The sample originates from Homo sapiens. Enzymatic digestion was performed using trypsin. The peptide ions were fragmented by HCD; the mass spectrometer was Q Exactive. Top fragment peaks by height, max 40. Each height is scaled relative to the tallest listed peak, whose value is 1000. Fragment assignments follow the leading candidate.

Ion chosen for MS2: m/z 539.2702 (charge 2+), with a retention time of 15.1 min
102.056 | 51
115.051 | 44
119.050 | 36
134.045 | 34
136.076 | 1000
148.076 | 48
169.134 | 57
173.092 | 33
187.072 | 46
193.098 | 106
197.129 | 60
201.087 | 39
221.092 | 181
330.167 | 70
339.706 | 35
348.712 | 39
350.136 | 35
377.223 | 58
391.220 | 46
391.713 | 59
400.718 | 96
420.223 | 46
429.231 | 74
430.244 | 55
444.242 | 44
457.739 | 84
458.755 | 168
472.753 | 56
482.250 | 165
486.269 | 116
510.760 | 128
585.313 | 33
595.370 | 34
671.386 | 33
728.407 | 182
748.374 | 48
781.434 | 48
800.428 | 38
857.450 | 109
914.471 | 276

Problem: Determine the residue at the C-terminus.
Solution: Aspartate (D)

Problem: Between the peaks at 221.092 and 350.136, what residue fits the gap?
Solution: The gap equals 129.044 and corresponds to glutamate (E), which has a residue mass of 129.043.

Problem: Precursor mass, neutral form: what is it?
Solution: With 1.00728 as the proton mass, (m/z − 1.00728) × 2 = 1076.526 Da.

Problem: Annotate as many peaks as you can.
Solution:
| m/z | ion |
|---|---|
| 134.05 | y1+ +D |
| 330.17 | y3+ +PV |
| 486.27 | y4+ +R |
| 728.41 | y5+ +K[GG] |
| 857.45 | y6+ +E |
| 429.23 | y6++ |
| 914.47 | y7+ +G |
| 457.74 | y7++ |
| 221.09 | b2+ +YG |
| 350.14 | b3+ +E |
| 748.37 | b5+ +K[GG]R |
| 472.75 | b7++ +PV |
| 420.22 | y6-H2O++ |
| 193.10 | a2+ |
| 169.13 | internal PV-CO |
| 187.07 | internal GE |
| 197.13 | internal PV |
| 585.31 | internal GEK[GG]R |
| 595.37 | internal K[GG]RPV |
| 102.06 | imm E |
| 136.08 | imm Y |

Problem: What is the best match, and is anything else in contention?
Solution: YGEK[GG]RPVD (confidence 99%)

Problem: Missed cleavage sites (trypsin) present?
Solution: There are none.

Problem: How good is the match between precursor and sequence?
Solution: Calculation gives m/z 539.2698, hence an error of +0.7 ppm.

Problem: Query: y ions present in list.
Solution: y1, y3, y4, y5, y6 and y7.